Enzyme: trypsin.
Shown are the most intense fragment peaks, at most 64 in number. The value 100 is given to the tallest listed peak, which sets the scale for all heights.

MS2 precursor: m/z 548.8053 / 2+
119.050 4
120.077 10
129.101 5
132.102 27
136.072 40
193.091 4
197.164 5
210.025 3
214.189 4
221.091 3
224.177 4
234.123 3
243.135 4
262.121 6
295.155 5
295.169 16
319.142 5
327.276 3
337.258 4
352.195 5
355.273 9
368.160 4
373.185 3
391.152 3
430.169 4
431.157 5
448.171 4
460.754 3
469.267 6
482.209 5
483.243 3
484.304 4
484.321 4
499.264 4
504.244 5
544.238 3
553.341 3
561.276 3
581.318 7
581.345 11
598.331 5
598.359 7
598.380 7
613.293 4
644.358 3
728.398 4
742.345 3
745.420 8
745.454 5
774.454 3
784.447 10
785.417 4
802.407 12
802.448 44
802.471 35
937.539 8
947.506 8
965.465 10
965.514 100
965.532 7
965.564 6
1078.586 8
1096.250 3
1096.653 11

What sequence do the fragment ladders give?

A precursor at m/z 548.8053 with charge 2+ means a neutral mass of 1095.596 Da.

y ladder, starting at 19.018 for water plus a proton, read from the C-terminus:
y1 132.102: +113.084 = L/I
y2 295.169: +163.067 = Y
y3 352.195: +57.026 = G
y4 499.264: +147.069 = F
y5 613.293: +114.029 = N
y6 742.345: +129.052 = E
Whole peptide (MH+) minus the last y ion: 354.26 = a gap that this step does not resolve

We read the b series from the N-terminus, starting from a proton (1.007):
b ion 355.273: +354.266 = a gap that this step does not resolve
b ion 484.321: +129.048 = E
b ion 598.359: +114.038 = N
b ion 745.420: +147.061 = F
b ion 802.448: +57.028 = G
b ion 965.514: +163.066 = Y
Delta (MH+ - H2O - last b): 113.08 = L/I

The steps fix (354.266 Da)ENFGYL, where a mass stands for residues that they leave open. L = Leu or Ile.

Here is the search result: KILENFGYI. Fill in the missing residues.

Gap 354.266 -> KIL (354.263)
Total: 1095.596 Da calculated, 1095.596 Da from the precursor.

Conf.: 99%
Matched peaks: 132.10 = y1+ | 214.19 = a2+ | 224.18 = b2-H2O+ | 234.12 = NF-CO internal | 243.14 = LE internal | 262.12 = NF internal | 295.17 = y2+ | 319.14 = NFG internal | 327.28 = a3+ | 337.26 = b3-H2O+ | 352.20 = y3+ | 355.27 = b3+ | 368.16 = FGY internal | 482.21 = NFGY internal | 484.32 = b4+ | 499.26 = y4+ | 598.36 = b5+ | 613.29 = y5+ | 728.40 = b6-NH3+ | 742.35 = y6+ | 745.42 = b6+ | 774.45 = a7+ | 784.45 = b7-H2O+ | 785.42 = b7-NH3+ | 802.45 = b7+ | 947.51 = b8-H2O+ | 965.51 = b8+